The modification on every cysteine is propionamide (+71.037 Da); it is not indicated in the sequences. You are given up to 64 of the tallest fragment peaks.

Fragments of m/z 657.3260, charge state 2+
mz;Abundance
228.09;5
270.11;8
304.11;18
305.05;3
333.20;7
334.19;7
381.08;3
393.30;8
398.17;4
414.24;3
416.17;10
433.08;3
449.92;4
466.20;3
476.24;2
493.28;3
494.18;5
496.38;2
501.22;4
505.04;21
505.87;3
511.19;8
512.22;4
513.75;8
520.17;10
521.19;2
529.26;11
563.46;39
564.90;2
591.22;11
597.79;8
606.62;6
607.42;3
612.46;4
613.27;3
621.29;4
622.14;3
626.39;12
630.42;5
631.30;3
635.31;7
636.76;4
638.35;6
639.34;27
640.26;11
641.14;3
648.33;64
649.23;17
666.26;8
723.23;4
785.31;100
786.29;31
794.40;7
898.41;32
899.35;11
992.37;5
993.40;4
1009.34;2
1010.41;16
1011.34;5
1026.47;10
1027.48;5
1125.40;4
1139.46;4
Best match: TSVQIHGASEER [high, 99%]
Matched intensity: 58%
Peak annotations:
mz,ion
785.31,y7
563.46,y10^2
898.41,y8
786.29,y7 isotope
304.11,y2
1010.41,b10
591.22,y5
529.26,b5
899.35,y8 isotope
1026.47,y9
416.17,b4
520.17,y4
511.19,b5-18
270.11,b3-18
666.26,b6
513.75,y9^2
794.40,b8
638.35,a6
992.37,b10-18
1011.34,b10 isotope
1027.48,y9 isotope
501.22,a5
1139.46,b11
398.17,b4-18
723.23,b7
433.08,y3
521.19,y4 isotope
1009.34,y9-17

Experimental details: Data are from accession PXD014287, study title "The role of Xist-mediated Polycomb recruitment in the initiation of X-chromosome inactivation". The sample derives from Mus musculus. Sample details: strain: male embryonic stem cells, Xist-TetOP; material: differentiating embryonic stem cells; treatment: doxycycline (Xist induction); dose: 1.5 µg/ml; time: day 3 of differentiation; medium: LIF withdrawal differentiation medium (DMEM, 10% FBS); extract: Xist ChIRP pull-down, SDS-PAGE separated. Peptides were generated by digestion with trypsin. What were the spectra measured on? LTQ Orbitrap Velos. Fragment tolerance: 0.5 m/z.